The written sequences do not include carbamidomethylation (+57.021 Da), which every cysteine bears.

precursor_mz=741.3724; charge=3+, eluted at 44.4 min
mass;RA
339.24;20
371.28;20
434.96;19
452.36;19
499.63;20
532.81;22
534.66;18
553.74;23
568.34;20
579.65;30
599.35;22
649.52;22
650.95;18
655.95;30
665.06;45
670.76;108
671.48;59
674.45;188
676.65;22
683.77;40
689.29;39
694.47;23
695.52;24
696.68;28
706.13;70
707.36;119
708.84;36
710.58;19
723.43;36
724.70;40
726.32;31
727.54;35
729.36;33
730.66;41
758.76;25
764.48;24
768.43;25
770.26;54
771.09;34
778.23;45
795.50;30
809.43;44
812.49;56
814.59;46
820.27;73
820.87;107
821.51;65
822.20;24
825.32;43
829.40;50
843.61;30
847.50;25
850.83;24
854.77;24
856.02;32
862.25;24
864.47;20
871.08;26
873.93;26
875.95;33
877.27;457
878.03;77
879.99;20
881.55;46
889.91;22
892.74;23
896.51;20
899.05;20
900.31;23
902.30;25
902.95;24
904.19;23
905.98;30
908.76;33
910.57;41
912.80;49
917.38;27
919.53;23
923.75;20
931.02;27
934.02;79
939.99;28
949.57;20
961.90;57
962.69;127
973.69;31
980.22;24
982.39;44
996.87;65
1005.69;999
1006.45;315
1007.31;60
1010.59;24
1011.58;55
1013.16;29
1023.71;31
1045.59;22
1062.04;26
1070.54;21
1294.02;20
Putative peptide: VISGILTQGRCDIDEWMTK
Probability correct: 0.99
Modified residues: only the fixed ones; Formula: C95H156N26O31S2; Calculated mass: 2221.0871 Da; Precursor mass error: +3.7 ppm; Bonds covered: 4 of 18; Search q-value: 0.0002; Measured neutral mass: 2221.095 Da; Stretches of unproven order: V1-I2, S3-I5, L6-Q8, G9-I13, D14-K19
Matched peaks: 809.43 y6; 877.27 y14^2; 1005.69 y17^2; 670.76 y17^3; 812.49 b8; 707.36 b13^2

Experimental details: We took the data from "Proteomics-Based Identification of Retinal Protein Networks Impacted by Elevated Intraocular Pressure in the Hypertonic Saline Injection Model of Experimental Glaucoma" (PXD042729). Source species: Rattus norvegicus. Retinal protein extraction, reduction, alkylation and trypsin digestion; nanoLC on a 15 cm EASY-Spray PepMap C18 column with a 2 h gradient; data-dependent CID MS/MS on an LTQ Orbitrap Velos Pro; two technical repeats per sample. Digestion protease: trypsin. Mass spectrometer used: LTQ Orbitrap Velos. The fragment scans are low resolution (about ±0.5 m/z).